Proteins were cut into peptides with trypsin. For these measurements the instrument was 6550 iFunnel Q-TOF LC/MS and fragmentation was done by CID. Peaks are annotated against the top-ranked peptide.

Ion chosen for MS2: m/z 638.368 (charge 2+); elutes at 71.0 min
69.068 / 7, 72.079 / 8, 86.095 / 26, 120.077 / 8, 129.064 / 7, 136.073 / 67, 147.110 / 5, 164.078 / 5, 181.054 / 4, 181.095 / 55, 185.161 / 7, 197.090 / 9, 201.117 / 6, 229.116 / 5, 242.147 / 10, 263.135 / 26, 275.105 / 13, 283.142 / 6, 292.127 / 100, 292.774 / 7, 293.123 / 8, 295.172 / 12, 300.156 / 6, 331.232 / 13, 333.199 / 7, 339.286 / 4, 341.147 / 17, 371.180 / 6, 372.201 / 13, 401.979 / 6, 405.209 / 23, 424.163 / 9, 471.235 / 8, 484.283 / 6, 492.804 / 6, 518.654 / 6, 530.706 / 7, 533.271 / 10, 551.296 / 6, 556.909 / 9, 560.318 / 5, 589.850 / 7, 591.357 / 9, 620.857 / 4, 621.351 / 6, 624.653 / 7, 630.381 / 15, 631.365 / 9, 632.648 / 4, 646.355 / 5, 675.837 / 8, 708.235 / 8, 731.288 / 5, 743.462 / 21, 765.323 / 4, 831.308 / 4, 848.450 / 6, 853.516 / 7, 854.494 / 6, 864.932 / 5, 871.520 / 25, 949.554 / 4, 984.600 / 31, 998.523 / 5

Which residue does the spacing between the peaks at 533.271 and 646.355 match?
The step is 113.084; leucine or isoleucine (L/I) has residue mass 113.084 and matches it.

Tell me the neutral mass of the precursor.
1274.721 Da, which is the difference m/z − 1.00728 multiplied by 2.

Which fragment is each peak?
- 147.110: y_1 +K
- 331.232: y_3 +AL
- 630.381: y_6 +AID
- 743.462: y_7 +I
- 871.520: y_8 +Q
- 984.600: y_9 +I
- 492.804: y_9 2+
- 292.127: b_2 +YQ
- 405.209: b_3 +I
- 533.271: b_4 +Q
- 646.355: b_5 +I
- 853.516: y_8-H2O
- 854.494: y_8-NH3
- 275.105: b_2-NH3
- 998.523: b_9-H2O
- 229.116: internal-ID
- 242.147: internal-QI
- 86.095: L/I immonium
- 136.073: Y immonium

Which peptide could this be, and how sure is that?
YQIQIAIDALK [0.99]